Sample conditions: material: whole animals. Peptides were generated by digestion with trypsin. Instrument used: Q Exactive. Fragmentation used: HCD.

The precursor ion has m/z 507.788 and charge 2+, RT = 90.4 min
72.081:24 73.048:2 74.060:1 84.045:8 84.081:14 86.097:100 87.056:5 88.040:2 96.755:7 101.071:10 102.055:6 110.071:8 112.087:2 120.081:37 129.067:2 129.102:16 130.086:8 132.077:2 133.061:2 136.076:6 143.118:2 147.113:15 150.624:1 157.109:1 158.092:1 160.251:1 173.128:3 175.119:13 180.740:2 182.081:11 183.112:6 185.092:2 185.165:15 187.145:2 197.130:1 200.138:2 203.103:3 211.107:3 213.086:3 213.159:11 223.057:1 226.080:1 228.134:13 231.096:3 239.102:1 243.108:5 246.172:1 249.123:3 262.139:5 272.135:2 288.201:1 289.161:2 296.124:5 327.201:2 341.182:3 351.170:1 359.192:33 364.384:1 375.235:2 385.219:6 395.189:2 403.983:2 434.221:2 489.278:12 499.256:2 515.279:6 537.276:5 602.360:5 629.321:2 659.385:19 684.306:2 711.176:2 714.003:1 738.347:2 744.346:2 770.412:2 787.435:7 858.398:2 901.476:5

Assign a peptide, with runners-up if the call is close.
INQGLNLSR
Probability correct: 99%

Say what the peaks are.
84.045,imm(Q-NH3)
86.097,imm(L/I)
87.056,imm(N)
101.071,imm(Q)
112.087,imm(R-NH3)
157.109,y1-H2O
158.092,y1-NH3
175.119,y1
200.138,a2
211.107,b2-NH3
228.134,b2
375.235,y3
385.219,y7-H2O++
489.278,y4
602.360,y5
659.385,y6
770.412,y7-NH3
787.435,y7
901.476,y8